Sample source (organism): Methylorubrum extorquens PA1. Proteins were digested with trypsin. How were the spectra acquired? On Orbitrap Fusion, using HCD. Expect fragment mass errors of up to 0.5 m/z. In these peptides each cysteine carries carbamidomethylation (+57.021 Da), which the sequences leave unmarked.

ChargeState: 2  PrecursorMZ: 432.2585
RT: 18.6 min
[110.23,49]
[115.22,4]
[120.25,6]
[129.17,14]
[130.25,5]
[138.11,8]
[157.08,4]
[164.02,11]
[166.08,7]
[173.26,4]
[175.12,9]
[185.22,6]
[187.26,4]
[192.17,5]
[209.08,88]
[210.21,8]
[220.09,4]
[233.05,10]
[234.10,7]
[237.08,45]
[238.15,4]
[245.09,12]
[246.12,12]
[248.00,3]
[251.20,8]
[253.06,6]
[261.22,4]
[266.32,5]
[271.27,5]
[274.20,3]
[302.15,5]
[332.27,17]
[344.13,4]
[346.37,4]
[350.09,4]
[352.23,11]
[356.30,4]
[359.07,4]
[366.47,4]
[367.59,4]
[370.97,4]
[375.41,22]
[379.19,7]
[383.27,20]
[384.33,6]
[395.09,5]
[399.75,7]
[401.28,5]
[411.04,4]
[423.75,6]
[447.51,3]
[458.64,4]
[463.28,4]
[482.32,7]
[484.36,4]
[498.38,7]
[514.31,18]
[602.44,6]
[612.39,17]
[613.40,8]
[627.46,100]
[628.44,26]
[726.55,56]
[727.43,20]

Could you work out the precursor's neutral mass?
First m/z − 1.00728, then × 2: 862.502 Da.

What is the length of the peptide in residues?
7 amino acid residues.

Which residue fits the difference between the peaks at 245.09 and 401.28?
The distance between the peaks is 156.19, which fits the residue mass of arginine (R), 156.10.

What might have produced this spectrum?
HVLLRPE - near certain

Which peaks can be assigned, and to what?
y2+: 245.09
y3+: 401.28
y4+: 514.31
y5+: 627.46
y6+: 726.55
b2+: 237.08
b4+: 463.28
y3-H2O+: 383.27
b3-H2O+: 332.27
b5-NH3+: 602.44
a2+: 209.08
y5+ 13C: 628.44
y6+ 13C: 727.43

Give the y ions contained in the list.
y2, y3, y4, y5 and y6.

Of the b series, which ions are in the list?
b2 and b4.

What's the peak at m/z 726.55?
The peak at m/z 726.55 is y6+: the last 6 residues (VLLRPE), charge 1+.

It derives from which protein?
Tyrosine--tRNA ligase (tyrS, A0AAX3W9T0), residues 417 to 423.